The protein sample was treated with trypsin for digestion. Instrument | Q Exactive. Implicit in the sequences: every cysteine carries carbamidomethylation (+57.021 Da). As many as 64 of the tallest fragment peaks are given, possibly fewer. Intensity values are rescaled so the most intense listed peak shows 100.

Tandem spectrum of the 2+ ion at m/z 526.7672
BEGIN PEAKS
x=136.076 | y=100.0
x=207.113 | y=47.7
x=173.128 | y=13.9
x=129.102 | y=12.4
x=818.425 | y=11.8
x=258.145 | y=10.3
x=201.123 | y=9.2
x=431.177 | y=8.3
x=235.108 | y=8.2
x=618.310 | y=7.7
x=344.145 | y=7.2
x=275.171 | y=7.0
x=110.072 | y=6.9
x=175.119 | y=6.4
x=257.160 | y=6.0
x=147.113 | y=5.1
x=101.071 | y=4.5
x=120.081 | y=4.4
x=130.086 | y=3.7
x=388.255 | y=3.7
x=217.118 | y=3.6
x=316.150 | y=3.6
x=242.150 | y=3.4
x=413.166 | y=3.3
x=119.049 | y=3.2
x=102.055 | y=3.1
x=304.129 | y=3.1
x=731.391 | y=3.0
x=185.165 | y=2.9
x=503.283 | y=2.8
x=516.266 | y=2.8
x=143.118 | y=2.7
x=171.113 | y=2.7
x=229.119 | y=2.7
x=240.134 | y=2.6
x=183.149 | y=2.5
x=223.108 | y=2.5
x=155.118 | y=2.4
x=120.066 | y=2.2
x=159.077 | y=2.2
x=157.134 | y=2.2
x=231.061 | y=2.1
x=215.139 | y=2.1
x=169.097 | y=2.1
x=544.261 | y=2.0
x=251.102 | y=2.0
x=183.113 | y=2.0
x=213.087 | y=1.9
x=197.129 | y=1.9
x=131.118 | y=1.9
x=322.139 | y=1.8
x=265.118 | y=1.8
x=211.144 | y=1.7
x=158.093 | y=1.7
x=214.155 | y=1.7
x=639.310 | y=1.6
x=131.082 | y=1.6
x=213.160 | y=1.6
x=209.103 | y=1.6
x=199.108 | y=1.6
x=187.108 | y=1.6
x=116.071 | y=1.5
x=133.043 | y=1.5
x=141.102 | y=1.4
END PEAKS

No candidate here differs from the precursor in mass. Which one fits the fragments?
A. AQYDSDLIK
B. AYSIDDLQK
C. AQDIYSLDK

B, peptide AYSIDDLQK.

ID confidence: 99%
Peak identities: 101.071 [imm(Q)], 129.102 [y1-H2O], 130.086 [y1-NH3], 136.076 [imm(Y)], 147.113 [y1], 173.128 [internal SI-CO], 183.113 [internal SI-H2O], 201.123 [internal SI], 207.113 [a2], 214.155 [internal LQ-CO], 223.108 [internal YS-CO], 229.119 [internal ID], 231.061 [internal DD], 235.108 [b2], 242.150 [internal LQ], 251.102 [internal YS], 257.160 [y2-H2O], 258.145 [y2-NH3], 275.171 [y2], 304.129 [b3-H2O], 316.150 [internal SID], 322.139 [b3], 344.145 [internal IDD], 388.255 [y3], 431.177 [internal SIDD], 503.283 [y4], 618.310 [y5], 731.391 [y6], 818.425 [y7]